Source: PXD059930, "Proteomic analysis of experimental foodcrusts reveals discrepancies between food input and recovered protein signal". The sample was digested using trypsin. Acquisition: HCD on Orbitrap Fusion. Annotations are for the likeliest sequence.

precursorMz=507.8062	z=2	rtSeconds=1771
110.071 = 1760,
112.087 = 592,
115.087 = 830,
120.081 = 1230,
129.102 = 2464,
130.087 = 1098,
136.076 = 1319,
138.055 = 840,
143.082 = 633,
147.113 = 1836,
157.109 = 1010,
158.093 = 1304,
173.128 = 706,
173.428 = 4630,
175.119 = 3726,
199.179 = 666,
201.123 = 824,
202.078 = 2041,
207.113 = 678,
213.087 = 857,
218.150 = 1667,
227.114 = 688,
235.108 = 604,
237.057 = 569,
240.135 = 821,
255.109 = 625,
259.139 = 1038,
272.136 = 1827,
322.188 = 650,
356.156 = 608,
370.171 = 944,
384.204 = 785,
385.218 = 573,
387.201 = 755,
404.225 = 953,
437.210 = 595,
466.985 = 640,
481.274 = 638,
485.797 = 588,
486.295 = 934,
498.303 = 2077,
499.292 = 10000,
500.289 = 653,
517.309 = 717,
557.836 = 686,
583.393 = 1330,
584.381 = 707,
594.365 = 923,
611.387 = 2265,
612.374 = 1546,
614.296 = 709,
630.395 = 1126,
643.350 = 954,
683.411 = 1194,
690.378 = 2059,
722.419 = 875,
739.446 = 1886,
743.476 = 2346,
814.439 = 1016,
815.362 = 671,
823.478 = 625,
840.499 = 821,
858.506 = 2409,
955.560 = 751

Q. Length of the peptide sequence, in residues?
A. A total of 8 residues.

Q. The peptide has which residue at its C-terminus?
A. It is arginine (R).

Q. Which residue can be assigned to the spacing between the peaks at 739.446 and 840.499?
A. Between the peaks lies a gap of 101.053, matching threonine (T), for which the residue mass is 101.048.

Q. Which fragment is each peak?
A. 175.119 -> y1, 404.225 -> y3, 517.309 -> y4, 630.395 -> y5, 743.476 -> y6, 858.506 -> y7, 272.136 -> b2, 385.218 -> b3, 498.303 -> b4, 611.387 -> b5, 739.446 -> b6, 840.499 -> b7, 157.109 -> y1-H2O, 158.093 -> y1-NH3, 259.139 -> y2-NH3, 387.201 -> y3-NH3, 255.109 -> b2-NH3, 481.274 -> b4-NH3, 594.365 -> b5-NH3, 722.419 -> b6-NH3, 583.393 -> a5, 499.292 -> p-NH3(2+), 112.087 -> Imm-R-NH3

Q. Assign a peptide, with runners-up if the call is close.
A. RDLLLQTR
ID confidence: high, 99%

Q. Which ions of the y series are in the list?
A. y1, y3, y4, y5, y6 and y7.